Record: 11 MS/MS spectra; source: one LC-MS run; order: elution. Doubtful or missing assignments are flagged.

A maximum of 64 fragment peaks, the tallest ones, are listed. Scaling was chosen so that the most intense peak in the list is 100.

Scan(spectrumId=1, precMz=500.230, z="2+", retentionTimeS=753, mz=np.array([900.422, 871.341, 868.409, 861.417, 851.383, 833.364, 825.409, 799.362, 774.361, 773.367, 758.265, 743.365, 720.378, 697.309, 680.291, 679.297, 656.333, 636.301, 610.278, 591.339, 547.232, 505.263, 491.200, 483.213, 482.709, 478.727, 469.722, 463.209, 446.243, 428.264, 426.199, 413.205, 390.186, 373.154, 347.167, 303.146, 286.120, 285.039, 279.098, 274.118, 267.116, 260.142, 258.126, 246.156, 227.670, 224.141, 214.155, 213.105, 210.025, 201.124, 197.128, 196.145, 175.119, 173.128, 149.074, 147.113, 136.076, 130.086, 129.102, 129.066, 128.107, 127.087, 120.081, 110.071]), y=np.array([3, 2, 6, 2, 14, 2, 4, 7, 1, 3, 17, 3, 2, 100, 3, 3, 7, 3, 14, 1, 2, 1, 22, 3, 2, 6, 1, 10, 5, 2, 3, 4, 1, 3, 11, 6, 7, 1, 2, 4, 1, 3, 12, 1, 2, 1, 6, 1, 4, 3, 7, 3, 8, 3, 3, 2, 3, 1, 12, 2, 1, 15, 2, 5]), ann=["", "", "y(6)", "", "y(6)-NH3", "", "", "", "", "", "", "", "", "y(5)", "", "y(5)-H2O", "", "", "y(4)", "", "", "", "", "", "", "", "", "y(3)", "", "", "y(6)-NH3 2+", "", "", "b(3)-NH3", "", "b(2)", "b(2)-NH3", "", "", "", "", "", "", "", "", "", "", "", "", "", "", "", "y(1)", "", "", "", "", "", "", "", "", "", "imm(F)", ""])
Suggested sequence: MK(carb)SFC(cam)QR - 85%; or (carb)-MKSFC(cam)QR - 5%
PTMs: carbamylation on K2 and carbamidomethylation on C5; Monoisotopic mass: 998.4426 Da; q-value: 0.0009; Source protein: Glucose-6-phosphate isomerase (GPI, P06744); Precursor neutral mass: 998.445 Da

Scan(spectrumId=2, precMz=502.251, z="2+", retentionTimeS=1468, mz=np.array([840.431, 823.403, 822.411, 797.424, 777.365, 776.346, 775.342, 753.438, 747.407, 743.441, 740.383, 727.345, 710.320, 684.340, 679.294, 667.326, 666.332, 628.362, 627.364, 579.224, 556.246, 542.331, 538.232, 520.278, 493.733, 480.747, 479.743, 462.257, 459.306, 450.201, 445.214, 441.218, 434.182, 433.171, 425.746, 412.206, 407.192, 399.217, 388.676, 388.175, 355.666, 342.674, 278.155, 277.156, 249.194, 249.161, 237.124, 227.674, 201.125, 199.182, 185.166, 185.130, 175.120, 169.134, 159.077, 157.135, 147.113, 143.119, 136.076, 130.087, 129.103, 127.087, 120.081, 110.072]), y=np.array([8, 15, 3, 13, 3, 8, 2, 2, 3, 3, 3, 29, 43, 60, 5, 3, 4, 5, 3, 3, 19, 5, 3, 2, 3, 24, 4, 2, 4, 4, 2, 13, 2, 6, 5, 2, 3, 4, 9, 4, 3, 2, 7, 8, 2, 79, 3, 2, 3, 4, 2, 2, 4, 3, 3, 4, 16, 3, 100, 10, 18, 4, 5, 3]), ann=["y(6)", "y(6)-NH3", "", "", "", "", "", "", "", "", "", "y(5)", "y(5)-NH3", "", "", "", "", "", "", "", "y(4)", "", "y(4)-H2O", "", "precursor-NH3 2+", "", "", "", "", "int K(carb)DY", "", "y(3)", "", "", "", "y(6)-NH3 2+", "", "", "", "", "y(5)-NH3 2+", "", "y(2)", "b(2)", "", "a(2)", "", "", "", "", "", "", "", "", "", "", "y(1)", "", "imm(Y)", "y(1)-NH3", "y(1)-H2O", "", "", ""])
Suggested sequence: YIK(carb)DYMK - 65%; or (carb)-YIKDYMK - 20%
Precursor neutral mass: 1002.487 Da

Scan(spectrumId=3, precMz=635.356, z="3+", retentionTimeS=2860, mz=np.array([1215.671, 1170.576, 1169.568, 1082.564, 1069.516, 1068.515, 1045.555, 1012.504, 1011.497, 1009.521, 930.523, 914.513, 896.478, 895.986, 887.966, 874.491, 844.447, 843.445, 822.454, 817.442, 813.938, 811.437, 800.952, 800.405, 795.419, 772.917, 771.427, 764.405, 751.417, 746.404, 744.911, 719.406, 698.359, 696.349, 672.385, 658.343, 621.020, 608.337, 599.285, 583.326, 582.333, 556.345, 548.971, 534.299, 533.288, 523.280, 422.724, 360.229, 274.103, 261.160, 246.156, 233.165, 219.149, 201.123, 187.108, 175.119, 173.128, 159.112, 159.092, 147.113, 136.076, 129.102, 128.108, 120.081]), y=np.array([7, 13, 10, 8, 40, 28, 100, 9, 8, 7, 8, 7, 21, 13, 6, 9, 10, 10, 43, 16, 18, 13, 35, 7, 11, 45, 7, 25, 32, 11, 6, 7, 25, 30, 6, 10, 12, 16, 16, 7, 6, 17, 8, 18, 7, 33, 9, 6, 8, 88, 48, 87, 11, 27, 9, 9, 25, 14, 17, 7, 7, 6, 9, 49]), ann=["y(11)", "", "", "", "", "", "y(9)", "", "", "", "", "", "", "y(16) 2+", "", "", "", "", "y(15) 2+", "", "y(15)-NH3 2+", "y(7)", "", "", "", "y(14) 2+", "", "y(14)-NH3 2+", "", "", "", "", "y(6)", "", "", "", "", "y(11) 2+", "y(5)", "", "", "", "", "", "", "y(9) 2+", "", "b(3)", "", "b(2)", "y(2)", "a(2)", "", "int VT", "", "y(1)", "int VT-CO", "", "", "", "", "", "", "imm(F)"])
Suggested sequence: IFVGTK(carb)GIPHLVTHDAR - 55%
Precursor neutral mass: 1903.046 Da

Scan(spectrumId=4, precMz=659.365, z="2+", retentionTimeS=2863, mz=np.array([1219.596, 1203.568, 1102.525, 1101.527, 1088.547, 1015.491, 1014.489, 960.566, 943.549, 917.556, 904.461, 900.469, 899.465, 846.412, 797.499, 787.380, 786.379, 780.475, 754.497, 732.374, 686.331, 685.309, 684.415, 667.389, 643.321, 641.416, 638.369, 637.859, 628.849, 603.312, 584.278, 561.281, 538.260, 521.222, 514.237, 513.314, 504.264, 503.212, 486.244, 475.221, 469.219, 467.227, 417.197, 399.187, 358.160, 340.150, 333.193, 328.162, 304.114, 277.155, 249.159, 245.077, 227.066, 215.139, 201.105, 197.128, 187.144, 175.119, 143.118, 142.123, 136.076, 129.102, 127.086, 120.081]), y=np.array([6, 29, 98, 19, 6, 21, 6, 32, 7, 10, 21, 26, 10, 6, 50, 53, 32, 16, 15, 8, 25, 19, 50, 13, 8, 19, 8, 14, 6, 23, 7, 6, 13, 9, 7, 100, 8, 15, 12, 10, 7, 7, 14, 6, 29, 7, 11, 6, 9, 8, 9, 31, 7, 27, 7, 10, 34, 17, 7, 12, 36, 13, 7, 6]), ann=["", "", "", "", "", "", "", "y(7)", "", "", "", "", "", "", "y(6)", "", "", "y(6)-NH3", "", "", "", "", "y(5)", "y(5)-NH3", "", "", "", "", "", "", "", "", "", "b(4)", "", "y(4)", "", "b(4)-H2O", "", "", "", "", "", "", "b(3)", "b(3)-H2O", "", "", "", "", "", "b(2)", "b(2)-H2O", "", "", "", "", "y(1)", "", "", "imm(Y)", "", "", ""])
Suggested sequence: EDLYLK(carb)PIQR - 90%
PTMs: carbamylation on K6; Monoisotopic mass: 1316.7089 Da; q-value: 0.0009; Source protein: Elongation factor 2 (EEF2, P13639); Precursor neutral mass: 1316.715 Da

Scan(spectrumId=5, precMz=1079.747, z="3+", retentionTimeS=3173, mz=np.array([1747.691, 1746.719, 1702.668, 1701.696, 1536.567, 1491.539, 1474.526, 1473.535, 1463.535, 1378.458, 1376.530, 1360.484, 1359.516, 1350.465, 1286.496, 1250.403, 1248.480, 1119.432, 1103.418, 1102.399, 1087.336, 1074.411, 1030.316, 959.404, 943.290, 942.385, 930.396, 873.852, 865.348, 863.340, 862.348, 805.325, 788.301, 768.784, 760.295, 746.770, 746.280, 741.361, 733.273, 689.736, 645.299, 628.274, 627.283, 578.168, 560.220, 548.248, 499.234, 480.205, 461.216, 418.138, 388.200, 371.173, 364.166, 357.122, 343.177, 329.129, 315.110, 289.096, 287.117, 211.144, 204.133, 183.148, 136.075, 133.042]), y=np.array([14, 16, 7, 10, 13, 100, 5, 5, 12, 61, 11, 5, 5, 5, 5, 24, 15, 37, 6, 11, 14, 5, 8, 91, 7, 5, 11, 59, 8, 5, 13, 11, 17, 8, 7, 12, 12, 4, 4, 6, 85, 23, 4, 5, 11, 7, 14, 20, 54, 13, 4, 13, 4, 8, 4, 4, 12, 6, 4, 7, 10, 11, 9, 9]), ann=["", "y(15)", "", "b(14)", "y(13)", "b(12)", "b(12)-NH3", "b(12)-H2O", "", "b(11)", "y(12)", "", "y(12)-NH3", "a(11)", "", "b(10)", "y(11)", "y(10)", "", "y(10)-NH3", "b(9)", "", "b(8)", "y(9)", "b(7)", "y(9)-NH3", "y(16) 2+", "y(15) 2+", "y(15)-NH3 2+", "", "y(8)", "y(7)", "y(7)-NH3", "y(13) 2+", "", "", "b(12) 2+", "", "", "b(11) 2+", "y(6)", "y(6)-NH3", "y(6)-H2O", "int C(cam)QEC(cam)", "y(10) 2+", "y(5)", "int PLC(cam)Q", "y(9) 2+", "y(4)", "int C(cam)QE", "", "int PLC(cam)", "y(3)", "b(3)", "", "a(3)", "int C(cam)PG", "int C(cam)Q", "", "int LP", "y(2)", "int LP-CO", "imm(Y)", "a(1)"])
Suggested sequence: C(cam)N(-nh3)VC(cam)EC(cam)HSGYQLPLC(cam)QEC(cam)PGC(cam)PSPC(cam)GK - 70%
Precursor neutral mass: 3236.219 Da

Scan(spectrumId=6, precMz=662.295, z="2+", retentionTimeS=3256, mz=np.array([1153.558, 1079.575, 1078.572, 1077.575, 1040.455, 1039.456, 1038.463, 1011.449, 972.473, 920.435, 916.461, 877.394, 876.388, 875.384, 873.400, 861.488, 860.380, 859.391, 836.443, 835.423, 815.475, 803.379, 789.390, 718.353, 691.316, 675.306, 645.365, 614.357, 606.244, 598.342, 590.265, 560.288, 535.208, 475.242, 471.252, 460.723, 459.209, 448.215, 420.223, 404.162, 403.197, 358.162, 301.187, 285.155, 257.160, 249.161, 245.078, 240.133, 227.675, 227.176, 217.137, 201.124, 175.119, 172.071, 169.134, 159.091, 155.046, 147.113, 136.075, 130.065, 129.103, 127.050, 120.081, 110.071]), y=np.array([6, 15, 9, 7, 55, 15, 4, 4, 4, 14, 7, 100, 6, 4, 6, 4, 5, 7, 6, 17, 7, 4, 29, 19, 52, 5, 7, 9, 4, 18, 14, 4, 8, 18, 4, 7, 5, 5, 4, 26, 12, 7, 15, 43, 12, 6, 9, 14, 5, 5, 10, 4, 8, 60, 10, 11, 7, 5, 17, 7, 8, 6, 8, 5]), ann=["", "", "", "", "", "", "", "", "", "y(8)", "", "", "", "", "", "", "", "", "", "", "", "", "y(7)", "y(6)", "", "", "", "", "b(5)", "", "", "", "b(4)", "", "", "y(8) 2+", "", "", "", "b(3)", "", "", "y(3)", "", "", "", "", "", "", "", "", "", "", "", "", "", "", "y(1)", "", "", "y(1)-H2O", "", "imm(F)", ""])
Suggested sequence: C(pyrocam)FLMAC(cam)EKPGK - 50%
Precursor neutral mass: 1322.575 Da

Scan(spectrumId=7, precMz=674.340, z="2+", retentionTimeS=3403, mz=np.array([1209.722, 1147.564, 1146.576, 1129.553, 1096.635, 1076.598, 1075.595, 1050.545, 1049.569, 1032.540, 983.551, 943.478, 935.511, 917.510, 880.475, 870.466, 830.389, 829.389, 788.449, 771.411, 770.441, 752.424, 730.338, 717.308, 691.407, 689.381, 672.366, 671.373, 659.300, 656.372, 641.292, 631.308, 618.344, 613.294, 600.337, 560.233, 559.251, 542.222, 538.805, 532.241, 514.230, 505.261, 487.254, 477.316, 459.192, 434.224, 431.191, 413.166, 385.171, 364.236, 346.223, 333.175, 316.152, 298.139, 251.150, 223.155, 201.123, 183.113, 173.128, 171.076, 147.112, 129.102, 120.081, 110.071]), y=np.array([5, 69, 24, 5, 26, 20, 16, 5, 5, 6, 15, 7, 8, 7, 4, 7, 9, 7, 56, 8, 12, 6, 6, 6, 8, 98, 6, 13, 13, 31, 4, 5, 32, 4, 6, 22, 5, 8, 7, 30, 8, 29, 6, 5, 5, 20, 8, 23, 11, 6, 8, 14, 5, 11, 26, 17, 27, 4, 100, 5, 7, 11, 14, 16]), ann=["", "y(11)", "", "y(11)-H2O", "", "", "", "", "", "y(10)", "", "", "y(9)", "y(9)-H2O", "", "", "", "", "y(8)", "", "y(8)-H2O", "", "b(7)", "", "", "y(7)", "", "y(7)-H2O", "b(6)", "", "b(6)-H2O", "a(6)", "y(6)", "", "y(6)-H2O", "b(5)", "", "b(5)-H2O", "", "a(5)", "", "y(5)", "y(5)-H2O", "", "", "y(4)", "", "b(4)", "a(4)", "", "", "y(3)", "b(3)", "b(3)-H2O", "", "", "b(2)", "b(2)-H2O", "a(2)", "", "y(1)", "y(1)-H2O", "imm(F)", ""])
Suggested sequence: TVDN(-nh3)FVALATGEK - 75%
Precursor neutral mass: 1346.665 Da

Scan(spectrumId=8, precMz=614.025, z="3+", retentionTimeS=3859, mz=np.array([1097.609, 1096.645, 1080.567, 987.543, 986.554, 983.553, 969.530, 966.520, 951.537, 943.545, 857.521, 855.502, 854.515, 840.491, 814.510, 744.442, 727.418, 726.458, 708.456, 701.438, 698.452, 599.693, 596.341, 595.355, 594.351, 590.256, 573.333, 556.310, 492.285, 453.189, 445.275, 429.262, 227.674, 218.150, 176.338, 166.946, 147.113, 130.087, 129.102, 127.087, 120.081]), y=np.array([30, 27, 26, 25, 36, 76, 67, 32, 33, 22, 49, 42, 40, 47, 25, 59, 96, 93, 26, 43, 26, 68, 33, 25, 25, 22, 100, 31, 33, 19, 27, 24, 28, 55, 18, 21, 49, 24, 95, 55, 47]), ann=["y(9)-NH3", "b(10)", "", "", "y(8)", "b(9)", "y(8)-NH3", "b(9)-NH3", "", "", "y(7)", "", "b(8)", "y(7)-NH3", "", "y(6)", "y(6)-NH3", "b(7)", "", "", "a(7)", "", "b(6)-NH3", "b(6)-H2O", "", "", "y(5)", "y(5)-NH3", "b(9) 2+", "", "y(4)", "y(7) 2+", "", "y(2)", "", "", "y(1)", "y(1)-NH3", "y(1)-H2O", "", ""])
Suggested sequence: KLGINSLQELK(carb)QNIAK - 90%
PTMs: carbamylation on K11; Monoisotopic mass: 1839.0578 Da; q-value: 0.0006; Source protein: Tumor protein D52 (TPD52, P55327); Precursor neutral mass: 1839.053 Da

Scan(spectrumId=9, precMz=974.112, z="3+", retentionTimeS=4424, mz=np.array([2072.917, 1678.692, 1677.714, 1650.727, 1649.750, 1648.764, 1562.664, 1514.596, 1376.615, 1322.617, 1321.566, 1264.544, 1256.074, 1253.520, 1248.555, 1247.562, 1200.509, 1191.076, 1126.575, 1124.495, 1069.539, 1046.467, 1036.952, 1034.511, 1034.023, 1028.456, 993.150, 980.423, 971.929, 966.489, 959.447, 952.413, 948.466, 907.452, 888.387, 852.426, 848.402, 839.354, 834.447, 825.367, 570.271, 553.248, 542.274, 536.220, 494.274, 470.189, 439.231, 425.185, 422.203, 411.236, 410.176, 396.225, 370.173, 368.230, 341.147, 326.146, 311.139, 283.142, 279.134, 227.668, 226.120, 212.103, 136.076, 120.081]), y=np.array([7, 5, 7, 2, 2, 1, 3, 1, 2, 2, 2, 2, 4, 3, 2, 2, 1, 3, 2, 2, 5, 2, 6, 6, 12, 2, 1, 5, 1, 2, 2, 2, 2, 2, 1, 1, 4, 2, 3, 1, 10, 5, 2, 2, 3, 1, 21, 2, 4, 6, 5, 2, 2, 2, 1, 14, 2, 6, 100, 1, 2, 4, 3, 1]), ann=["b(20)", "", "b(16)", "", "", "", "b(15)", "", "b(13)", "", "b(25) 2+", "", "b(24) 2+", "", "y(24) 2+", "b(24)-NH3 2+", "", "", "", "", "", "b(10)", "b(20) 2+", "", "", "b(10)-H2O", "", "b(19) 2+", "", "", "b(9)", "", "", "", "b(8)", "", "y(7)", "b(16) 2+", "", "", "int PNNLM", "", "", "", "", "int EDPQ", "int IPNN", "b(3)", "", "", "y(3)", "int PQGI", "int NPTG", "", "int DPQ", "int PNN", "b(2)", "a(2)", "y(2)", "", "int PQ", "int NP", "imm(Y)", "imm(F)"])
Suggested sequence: YFNPTGAHASGC(cam)IGEDPQGIPNNLMPY - 90%
PTMs: carbamidomethylation on C12; Monoisotopic mass: 2919.2956 Da; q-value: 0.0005; Source protein: UDP-glucose 4-epimerase (GALE, Q14376); Precursor neutral mass: 2919.314 Da

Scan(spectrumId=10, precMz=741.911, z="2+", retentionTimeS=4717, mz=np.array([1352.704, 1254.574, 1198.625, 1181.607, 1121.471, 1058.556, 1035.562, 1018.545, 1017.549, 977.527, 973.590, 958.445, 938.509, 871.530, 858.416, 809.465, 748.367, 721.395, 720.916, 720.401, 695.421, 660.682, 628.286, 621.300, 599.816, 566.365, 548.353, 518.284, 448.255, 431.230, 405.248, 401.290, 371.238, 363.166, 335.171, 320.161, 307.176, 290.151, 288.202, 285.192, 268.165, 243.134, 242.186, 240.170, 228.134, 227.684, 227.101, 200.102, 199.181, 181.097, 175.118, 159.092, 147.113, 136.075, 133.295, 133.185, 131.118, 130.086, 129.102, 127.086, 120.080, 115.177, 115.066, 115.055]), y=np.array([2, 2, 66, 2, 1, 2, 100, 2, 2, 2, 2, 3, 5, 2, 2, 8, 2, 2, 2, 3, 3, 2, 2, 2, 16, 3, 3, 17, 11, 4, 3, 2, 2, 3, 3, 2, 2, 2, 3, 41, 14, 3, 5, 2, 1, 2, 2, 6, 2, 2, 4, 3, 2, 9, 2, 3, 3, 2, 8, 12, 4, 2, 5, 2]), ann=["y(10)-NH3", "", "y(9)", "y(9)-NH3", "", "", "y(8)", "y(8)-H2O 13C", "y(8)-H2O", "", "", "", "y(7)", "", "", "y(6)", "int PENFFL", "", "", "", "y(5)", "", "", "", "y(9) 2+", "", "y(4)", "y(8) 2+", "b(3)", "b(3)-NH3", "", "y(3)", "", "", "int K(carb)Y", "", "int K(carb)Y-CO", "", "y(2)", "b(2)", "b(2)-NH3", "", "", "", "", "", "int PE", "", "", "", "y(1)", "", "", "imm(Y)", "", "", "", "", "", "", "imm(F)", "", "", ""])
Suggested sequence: IK(carb)YPENFFLLR - 90%
PTMs: carbamylation on K2; Monoisotopic mass: 1481.8031 Da; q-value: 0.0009; Precursor neutral mass: 1481.807 Da

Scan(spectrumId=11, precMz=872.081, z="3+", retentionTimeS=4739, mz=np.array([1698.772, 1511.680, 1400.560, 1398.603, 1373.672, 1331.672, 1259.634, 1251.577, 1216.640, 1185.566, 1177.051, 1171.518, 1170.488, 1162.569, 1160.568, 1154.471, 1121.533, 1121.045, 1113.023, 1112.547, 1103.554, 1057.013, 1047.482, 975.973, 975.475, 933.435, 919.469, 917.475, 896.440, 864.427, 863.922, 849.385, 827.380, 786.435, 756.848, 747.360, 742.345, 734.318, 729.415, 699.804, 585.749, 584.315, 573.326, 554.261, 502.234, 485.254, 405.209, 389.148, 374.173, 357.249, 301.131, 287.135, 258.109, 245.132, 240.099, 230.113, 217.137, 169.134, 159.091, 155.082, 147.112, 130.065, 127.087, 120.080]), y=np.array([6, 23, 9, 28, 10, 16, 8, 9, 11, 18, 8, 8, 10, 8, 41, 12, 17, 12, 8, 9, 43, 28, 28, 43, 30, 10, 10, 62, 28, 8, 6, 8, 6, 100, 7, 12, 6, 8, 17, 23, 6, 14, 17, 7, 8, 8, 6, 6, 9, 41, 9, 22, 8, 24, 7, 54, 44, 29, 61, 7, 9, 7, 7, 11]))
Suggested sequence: unknown
Precursor neutral mass: 2613.221 Da

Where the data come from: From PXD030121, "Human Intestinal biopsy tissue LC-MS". Sample: Homo sapiens. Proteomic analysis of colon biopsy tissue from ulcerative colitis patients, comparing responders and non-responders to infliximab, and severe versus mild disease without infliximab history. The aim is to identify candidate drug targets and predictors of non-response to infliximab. Conditions of this sample: material: colon biopsy tissue; clinical group: severe ulcerative colitis; treatment: none (no infliximab history). Protease for the digest: trypsin. Run on Orbitrap Exploris 480, fragmented with HCD.